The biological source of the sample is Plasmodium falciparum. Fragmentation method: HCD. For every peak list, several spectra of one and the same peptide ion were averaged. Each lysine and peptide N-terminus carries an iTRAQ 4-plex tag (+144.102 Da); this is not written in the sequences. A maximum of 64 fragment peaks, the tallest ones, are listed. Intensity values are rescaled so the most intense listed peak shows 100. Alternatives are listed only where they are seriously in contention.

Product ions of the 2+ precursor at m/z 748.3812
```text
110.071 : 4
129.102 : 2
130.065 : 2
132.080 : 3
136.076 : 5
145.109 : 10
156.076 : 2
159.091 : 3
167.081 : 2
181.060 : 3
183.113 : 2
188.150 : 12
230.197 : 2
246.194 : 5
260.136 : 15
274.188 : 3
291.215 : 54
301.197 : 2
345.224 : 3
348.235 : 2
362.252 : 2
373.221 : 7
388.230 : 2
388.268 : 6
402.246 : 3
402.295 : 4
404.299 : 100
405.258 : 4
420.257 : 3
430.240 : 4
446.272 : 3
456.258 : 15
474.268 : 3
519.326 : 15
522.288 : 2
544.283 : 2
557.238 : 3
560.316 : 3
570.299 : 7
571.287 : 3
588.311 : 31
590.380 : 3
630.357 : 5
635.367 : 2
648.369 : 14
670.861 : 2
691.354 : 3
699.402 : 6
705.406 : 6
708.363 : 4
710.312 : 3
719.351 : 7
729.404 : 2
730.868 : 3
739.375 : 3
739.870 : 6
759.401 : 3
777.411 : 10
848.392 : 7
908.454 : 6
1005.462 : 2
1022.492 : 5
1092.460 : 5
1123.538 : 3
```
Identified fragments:
y1: 291.215
y2: 404.299
y3: 519.326
y4: 648.369
y5: 777.411
y6: 908.454
y7: 1022.492
y8: 1123.538
b1: 260.136
b2: 373.221
b3: 474.268
b4: 588.311
b5: 719.351
b6: 848.392
b8: 1092.460
y1-17: 274.188
y4-18: 630.357
y5-18: 759.401
y7-17: 1005.462
b3-18: 456.258
b4-18: 570.299
b4-17: 571.287
a2: 345.224
a3: 446.272
a4: 560.316
a5: 691.354
p-18^2: 739.375
p-17^2: 739.870
whole tag: 145.109
Potential peptides:
- DLTNMEEDLK [0.99]
PTMs: only the fixed ones
Formula: C57[13C]6H106N14[15N]2O23S
Calculated mass: 1494.7479 Da